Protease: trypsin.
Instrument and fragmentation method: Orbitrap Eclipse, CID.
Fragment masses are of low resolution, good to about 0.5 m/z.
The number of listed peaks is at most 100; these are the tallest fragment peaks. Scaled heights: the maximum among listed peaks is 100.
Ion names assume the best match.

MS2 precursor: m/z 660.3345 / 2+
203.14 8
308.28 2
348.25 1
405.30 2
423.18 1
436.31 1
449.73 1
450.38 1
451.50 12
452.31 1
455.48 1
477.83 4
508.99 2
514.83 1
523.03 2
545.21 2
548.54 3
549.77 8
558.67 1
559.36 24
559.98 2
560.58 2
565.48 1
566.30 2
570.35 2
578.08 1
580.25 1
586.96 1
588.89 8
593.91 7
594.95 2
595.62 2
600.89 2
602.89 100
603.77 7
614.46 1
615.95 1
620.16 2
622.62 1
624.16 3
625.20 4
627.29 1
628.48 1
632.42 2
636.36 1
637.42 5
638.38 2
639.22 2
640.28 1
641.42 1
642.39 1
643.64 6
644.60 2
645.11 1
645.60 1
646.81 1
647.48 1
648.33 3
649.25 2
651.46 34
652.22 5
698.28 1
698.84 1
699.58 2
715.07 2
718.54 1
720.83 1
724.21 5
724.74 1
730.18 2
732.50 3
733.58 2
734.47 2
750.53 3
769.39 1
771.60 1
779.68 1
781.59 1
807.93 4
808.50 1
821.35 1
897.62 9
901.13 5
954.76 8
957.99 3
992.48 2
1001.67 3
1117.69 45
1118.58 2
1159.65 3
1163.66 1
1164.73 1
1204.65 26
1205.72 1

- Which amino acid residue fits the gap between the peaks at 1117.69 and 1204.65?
  The distance between the peaks is 86.96, which fits the residue mass of serine (S), 87.03.

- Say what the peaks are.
    203.14 y2 +SP
  570.35 y5 +FGY
  549.77 b2 +(+304.21)-ML
  750.53 b5 +SGG
  897.62 b6 +F
  954.76 b7 +G
  1117.69 b8 +Y
  1204.65 b9 +S
  732.50 b5-18
  651.46 p-18^2+
  1118.58 b8 iso1
  1205.72 b9 iso1

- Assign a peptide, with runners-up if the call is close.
  (+304.21)-MLSGGFGYSP (99%)

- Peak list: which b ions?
  b2, b5, b6, b7, b8 and b9.

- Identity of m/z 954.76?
  m/z 954.76, ion b7, the first 7 residues (MLSGGFG), charge 1+.

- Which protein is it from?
  Myeloid leukemia factor 2 (Mlf2, Q99KX1), residues 30 to 39.

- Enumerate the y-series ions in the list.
  y2 and y5.